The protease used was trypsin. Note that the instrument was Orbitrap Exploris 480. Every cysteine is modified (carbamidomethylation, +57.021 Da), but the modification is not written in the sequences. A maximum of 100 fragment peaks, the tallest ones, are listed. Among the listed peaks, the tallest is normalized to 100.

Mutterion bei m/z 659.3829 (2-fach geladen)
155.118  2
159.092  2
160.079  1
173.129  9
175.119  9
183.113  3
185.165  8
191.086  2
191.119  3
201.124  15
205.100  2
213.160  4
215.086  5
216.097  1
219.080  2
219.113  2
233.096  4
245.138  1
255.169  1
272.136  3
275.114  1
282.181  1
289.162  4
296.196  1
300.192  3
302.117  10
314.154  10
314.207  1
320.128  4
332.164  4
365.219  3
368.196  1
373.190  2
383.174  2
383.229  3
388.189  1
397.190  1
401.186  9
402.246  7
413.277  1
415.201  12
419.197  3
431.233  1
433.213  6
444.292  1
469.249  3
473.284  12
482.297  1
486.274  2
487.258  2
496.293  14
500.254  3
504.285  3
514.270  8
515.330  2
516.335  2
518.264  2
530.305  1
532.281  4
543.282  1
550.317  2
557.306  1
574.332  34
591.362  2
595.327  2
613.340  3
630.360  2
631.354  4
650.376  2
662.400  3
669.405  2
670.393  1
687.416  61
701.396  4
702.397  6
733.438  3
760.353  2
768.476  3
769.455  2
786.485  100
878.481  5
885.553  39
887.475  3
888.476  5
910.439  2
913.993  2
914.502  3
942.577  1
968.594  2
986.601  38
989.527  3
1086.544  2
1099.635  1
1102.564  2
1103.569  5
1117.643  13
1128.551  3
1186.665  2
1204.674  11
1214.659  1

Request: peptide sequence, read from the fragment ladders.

The 2+ precursor ion, m/z 659.3829, has neutral mass 1316.751 Da.

y ladder from the C-terminus, baseline water + proton = 19.018:
y1 175.119: +156.101 = R
y2 289.162: +114.043 = N
y3 402.246: +113.084 = L/I
y4 473.284: +71.038 = A
y5 574.332: +101.048 = T
y6 687.416: +113.084 = L/I
y7 786.485: +99.069 = V
y8 885.553: +99.068 = V
y9 986.601: +101.048 = T
y10 1117.643: +131.042 = M
y11 1204.674: +87.031 = S
Last y ion to whole peptide (MH+): 113.08 = L/I

b ladder, starting at 1.007 for a proton, read from the N-terminus:
b2 201.124: +200.117 = a gap that may be L/I + S, or T + V (this step gives no order)
b3 332.164: +131.040 = M
b4 433.213: +101.049 = T
b5 532.281: +99.068 = V
b6 631.354: +99.073 = V

The match is LSMTVVLTALNR (calculated mass 1316.749 Da). Caveat: nothing in these steps tells L from I.

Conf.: very high, 99%
Ions assigned: 173.129: a2; 175.119: y1; 183.113: b2-18; 191.086: SM-28 internal; 201.124: b2; 205.100: MT-28 internal; 215.086: MT-18 internal; 219.080: SM internal; 233.096: MT internal; 272.136: y2-17; 282.181: TVV-18 internal; 289.162: y2; 296.196: VLT-18 internal; 300.192: TVV internal; 302.117: SMT-18 internal; 314.154: b3-18; 314.207: VLT internal; 320.128: SMT internal; 332.164: b3; 402.246: y3; 413.277: TVVL internal; 415.201: b4-18; 419.197: SMTV internal; 431.233: MTVV internal; 433.213: b4; 473.284: y4; 504.285: a5; 514.270: b5-18; 532.281: b5; 550.317: y10-18(2+); 557.306: y5-17; 574.332: y5; 613.340: b6-18; 631.354: b6; 650.376: prec-18(2+); 669.405: y6-18; 670.393: y6-17; 687.416: y6; 768.476: y7-18; 769.455: y7-17; 786.485: y7; 885.553: y8; 968.594: y9-18; 986.601: y9; 1099.635: y10-18; 1117.643: y10; 1186.665: y11-18; 1204.674: y11
Probably co-isolated: VLNTWADIINR, charge 2, m/z 657.86; its peaks: 213.160: b2; 515.330: y4; 630.360: y5; 701.396: y6; 887.475: y7; 1102.564: y9